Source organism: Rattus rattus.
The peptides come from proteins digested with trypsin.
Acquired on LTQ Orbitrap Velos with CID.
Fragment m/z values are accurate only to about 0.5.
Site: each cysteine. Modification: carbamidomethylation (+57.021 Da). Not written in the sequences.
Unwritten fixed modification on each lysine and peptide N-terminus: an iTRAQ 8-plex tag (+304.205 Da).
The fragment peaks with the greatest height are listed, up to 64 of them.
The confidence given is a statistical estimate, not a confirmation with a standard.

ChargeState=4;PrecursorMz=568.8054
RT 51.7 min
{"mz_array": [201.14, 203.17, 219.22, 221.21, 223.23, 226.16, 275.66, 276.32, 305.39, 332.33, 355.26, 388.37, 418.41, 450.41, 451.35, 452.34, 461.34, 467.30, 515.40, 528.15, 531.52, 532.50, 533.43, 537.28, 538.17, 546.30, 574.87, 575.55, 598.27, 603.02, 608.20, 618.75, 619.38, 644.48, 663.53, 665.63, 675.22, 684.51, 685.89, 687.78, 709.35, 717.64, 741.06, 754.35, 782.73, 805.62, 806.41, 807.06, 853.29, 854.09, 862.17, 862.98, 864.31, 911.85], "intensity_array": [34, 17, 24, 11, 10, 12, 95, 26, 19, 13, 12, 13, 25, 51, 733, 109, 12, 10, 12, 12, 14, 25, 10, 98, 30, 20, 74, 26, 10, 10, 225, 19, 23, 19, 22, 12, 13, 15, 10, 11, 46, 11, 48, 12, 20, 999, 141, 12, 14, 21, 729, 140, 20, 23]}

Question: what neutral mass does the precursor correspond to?
2271.192 Da, from (m/z − 1.00728) × 4.

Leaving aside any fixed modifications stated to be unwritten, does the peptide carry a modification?
The answer is no.

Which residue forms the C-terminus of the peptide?
Lysine (K).

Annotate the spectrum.
y2²⁺ = 275.66 | b1 = 418.41 | y1 = 451.35 | y1 isotope = 452.34 | y2-H2O = 532.50 | y2-H2O isotope = 533.43 | b2 = 546.30 | y3 = 663.53 | b3 = 709.35 | b9²⁺ = 741.06 | b10²⁺ = 805.62 | b11²⁺ = 862.17 | b12²⁺ = 911.85

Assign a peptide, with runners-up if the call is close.
LQYFEDHENEIVK
Certainty: very strong, 99%

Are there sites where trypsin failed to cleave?
No, none.